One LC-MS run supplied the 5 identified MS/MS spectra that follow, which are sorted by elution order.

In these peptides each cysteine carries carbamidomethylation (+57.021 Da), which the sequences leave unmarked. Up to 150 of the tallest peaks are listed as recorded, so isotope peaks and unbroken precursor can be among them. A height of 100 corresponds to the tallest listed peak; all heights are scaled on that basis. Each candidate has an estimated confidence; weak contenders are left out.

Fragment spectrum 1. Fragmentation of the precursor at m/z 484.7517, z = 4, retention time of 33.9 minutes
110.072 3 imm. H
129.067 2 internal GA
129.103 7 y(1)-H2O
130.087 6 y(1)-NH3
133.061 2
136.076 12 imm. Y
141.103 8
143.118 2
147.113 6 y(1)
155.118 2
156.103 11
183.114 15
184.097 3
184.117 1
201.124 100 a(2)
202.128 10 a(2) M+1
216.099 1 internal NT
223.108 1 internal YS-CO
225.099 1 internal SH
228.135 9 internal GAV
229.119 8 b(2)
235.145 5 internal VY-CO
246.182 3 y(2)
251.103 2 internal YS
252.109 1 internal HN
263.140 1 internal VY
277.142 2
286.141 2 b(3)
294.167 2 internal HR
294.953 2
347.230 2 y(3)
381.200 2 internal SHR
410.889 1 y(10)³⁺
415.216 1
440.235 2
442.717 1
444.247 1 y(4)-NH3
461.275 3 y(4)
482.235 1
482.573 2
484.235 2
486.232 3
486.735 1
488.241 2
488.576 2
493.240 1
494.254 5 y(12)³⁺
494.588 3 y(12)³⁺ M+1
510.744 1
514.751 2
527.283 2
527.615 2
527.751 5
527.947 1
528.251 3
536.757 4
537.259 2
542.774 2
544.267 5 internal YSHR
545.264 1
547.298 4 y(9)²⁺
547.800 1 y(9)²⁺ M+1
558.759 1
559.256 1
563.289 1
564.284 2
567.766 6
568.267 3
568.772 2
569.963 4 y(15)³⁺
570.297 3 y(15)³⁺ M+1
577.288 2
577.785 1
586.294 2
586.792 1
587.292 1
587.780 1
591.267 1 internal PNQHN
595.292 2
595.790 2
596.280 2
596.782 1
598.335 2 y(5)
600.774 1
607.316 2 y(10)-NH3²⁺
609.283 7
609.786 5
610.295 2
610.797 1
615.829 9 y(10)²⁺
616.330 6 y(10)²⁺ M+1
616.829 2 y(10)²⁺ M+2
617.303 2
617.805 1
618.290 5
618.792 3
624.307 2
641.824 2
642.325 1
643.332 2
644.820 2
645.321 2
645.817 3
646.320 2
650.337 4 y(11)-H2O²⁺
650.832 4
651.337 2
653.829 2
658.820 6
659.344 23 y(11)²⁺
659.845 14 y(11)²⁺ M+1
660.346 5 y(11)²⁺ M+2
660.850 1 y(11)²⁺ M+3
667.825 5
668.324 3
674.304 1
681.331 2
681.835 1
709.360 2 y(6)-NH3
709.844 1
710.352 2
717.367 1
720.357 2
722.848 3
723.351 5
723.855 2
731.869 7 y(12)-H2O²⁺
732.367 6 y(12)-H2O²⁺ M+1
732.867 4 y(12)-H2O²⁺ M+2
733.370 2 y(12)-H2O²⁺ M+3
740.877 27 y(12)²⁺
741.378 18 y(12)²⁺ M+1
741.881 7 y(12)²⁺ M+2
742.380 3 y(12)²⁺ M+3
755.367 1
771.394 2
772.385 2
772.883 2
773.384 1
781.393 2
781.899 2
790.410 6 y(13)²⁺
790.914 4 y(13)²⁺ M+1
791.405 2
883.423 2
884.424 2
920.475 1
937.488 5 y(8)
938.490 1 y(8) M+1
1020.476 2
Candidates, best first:
1) DIGAVYSHRPNQHNTVK: 0.99
Theoretical neutral mass: 1934.9711 Da | Backbone bonds with an ion: 13 of 16 | Protein match: DNA primase small subunit (PRIM1, P49642) | Stretches of unproven order: D1-I2, P10-Q12

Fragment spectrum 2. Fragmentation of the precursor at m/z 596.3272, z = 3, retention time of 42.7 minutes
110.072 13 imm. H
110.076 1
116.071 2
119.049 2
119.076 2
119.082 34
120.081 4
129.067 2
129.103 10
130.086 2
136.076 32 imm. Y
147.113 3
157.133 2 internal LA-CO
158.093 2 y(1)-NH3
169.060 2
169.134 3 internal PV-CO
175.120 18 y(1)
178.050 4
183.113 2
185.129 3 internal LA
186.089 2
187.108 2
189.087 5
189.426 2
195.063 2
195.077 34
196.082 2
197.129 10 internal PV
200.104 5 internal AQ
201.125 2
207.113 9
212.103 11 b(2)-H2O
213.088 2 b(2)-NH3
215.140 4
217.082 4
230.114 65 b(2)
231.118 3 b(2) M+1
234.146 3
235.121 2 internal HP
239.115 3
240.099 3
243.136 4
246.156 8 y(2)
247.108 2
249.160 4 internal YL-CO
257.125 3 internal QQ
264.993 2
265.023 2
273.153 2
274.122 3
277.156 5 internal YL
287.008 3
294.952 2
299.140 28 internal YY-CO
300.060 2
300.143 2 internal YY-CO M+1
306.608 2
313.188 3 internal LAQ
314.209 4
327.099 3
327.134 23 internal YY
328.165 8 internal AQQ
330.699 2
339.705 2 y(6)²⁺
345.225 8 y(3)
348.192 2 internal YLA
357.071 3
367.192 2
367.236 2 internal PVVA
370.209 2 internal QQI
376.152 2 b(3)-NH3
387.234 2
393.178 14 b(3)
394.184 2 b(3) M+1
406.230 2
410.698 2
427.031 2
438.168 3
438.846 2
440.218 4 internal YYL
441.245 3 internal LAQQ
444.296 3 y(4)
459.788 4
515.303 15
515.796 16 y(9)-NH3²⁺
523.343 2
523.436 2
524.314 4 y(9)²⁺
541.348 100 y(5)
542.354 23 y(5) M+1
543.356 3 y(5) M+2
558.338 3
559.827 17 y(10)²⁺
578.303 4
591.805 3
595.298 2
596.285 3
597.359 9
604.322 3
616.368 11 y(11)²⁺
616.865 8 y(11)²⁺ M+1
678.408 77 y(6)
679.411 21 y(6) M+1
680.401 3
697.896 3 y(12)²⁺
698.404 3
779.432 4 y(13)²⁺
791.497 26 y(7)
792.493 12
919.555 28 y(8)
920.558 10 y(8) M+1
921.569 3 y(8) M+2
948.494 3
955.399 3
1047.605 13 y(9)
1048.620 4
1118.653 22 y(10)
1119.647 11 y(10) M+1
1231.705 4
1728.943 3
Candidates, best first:
1) TQYYLAQQIHPVVAR: 0.99
Theoretical neutral mass: 1785.9526 Da | Backbone bonds with an ion: 13 of 14 | Protein match: DNA polymerase alpha catalytic subunit (POLA1, P09884) | Stretches of unproven order: T1-Q2

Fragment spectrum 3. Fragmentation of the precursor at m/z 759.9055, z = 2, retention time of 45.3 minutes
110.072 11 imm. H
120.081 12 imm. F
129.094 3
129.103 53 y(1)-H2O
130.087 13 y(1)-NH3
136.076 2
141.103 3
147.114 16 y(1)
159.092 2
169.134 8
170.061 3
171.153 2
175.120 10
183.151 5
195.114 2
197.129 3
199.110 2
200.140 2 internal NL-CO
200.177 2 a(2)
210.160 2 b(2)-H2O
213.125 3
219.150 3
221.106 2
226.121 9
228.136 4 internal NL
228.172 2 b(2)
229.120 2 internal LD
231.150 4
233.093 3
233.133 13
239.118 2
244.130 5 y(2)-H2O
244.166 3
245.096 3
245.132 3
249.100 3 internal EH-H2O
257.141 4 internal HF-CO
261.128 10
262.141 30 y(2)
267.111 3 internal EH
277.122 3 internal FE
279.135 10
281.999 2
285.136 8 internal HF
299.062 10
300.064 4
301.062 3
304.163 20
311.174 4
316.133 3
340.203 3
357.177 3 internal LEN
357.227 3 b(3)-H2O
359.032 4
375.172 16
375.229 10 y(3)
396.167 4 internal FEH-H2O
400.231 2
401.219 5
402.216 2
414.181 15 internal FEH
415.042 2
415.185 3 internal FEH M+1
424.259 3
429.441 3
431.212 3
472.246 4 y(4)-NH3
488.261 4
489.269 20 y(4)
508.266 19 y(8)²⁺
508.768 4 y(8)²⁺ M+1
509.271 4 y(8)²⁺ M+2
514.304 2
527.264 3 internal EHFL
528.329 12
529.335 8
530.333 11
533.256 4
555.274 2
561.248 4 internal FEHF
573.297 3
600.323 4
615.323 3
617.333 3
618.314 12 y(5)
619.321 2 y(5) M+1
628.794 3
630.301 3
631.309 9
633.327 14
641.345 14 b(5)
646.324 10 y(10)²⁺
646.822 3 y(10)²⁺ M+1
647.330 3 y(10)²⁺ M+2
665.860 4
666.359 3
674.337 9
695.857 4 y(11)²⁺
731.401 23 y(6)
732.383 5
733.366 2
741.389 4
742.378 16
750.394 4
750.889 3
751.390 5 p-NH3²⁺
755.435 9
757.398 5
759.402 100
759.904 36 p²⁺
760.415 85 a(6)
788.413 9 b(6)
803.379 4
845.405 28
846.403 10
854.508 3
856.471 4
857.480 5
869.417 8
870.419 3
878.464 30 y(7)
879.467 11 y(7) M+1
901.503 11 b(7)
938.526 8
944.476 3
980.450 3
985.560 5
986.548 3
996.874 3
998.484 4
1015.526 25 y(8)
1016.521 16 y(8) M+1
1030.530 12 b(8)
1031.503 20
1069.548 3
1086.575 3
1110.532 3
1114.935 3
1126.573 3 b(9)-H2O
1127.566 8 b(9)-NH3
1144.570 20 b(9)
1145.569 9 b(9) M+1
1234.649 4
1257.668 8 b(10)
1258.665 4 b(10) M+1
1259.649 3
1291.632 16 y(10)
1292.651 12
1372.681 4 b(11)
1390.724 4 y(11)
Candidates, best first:
1) KVFEHFLENLDK: 0.99
Theoretical neutral mass: 1517.7878 Da | Backbone bonds with an ion: 10 of 11 | Protein match: DNA primase small subunit (PRIM1, P49642) | Stretches of unproven order: F3-E4

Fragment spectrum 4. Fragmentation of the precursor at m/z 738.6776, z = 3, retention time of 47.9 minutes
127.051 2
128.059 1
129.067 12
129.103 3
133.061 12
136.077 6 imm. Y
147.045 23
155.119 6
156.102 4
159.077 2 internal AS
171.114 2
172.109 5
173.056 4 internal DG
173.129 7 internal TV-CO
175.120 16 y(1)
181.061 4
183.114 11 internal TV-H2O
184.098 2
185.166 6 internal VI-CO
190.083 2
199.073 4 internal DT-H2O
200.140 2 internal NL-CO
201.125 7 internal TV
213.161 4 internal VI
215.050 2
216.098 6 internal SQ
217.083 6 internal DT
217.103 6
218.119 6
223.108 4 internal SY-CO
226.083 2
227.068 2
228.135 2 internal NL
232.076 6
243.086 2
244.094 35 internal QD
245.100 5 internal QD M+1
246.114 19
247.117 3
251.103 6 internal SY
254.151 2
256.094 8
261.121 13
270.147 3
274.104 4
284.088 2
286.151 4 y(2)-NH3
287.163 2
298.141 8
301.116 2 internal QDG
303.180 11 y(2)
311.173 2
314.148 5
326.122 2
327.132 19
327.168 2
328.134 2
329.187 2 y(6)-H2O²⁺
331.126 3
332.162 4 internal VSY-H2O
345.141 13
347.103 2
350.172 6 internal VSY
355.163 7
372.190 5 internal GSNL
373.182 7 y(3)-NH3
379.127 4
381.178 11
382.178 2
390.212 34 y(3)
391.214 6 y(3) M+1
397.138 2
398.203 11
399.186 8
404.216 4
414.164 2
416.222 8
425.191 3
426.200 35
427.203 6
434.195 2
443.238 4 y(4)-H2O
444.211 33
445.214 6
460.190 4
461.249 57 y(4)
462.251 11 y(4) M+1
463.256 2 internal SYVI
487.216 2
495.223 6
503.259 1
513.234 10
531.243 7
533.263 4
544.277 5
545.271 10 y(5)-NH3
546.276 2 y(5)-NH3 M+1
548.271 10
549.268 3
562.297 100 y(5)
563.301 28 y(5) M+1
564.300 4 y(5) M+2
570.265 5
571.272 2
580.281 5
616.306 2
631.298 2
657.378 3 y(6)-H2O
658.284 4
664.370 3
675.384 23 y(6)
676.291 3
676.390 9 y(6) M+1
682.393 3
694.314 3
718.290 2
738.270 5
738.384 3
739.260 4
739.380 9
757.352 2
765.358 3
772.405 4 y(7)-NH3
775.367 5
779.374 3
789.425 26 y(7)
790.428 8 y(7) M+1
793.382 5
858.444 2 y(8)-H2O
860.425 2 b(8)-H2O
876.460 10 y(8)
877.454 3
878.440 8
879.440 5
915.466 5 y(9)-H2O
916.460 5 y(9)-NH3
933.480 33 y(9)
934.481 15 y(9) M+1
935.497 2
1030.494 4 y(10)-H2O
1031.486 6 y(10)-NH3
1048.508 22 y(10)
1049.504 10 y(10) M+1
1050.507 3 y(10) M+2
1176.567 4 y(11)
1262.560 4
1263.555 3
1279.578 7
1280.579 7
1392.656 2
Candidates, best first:
1) [Carbamyl]-GDTVSYVICQDGSNLTASQR: 0.99
Theoretical neutral mass: 2213.0019 Da | Backbone bonds with an ion: 11 of 19 | Protein match: DNA polymerase alpha catalytic subunit (POLA1, P09884) | Stretches of unproven order: G1-C9

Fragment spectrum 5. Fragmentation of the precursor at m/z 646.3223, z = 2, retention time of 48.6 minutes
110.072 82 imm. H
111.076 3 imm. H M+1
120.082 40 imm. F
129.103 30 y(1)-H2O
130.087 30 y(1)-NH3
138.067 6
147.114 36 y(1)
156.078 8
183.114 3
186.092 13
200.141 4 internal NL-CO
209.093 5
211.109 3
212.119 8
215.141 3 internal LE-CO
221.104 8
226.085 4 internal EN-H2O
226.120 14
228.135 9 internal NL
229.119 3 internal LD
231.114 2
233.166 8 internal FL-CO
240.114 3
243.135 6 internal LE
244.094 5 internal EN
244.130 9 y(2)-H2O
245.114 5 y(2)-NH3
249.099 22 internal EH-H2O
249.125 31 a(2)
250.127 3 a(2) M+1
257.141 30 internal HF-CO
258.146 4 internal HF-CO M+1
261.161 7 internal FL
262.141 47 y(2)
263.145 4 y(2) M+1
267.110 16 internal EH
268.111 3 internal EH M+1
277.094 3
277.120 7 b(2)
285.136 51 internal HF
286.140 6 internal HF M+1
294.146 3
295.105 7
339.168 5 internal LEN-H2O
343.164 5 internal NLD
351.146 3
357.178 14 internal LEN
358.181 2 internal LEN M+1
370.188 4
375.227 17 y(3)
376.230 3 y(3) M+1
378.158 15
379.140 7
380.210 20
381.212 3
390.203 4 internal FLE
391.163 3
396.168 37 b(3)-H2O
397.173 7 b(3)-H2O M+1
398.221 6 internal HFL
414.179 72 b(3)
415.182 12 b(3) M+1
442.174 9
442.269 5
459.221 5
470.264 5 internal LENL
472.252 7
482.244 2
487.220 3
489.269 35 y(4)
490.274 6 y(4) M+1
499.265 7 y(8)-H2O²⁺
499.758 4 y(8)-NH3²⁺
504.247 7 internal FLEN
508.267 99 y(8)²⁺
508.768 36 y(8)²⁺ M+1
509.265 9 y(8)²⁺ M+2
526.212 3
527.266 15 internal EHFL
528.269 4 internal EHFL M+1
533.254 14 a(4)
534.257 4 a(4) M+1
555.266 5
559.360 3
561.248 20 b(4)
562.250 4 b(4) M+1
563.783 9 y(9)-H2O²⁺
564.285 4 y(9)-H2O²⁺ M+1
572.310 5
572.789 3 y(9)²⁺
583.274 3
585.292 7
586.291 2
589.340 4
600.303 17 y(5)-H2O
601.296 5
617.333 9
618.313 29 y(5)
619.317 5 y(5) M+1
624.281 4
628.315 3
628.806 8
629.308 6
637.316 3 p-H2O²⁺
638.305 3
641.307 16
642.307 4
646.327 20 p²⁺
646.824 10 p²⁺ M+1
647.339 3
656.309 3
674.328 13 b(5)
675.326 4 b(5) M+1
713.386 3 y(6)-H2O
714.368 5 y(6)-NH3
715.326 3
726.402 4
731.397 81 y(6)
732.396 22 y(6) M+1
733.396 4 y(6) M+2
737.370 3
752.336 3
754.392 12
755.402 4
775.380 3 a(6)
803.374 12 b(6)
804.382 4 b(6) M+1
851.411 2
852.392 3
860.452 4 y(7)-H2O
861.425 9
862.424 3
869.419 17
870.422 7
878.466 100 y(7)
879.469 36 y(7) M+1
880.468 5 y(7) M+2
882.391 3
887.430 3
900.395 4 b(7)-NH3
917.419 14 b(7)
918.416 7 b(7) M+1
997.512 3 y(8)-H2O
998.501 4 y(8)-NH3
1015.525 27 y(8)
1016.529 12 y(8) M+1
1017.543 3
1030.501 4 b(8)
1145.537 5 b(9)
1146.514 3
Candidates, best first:
1) FEHFLENLDK: 0.99
Theoretical neutral mass: 1290.6245 Da | Backbone bonds with an ion: 9 of 9 | Protein match: DNA primase small subunit (PRIM1, P49642) | Stretches of unproven order: none

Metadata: Organism: Homo sapiens. Fragmentation used: HCD.